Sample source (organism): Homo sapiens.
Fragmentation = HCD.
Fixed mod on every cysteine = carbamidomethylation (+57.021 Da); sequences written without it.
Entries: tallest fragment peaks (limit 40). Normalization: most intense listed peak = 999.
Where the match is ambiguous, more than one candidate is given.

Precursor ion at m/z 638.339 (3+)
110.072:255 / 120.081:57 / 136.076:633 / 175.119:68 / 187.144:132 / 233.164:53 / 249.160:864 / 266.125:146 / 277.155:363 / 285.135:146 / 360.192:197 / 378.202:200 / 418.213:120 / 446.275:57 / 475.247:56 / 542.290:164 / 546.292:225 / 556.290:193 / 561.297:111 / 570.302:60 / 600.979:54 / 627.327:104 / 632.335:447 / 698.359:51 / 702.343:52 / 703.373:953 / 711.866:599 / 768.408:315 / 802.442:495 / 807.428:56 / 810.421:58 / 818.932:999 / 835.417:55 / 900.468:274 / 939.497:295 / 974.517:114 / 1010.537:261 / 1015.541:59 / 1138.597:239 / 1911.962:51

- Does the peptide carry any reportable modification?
  No, none.

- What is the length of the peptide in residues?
  17 amino acid residues.

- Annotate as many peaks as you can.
  - 175.119: y1
- 446.275: y4
- 632.335: y6
- 703.373: y7
- 802.442: y8
- 939.497: y9
- 1010.537: y10
- 1138.597: y11
- 711.866: y13 2+
- 768.408: y14 2+
- 818.932: y15 2+
- 546.292: y15 3+
- 900.468: y16 2+
- 277.155: b2
- 378.202: b3
- 974.517: b8
- 556.290: b9 2+
- 810.421: y15-NH3 2+
- 360.192: b3-H2O
- 249.160: a2
- 266.125: internal HQ
- 285.135: internal FH
- 110.072: imm. H
- 120.081: imm. F
- 136.076: imm. Y

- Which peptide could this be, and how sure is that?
  LYTLFHQAHVAGETVAR
Certainty: confident, 99%
Alternatives: nothing close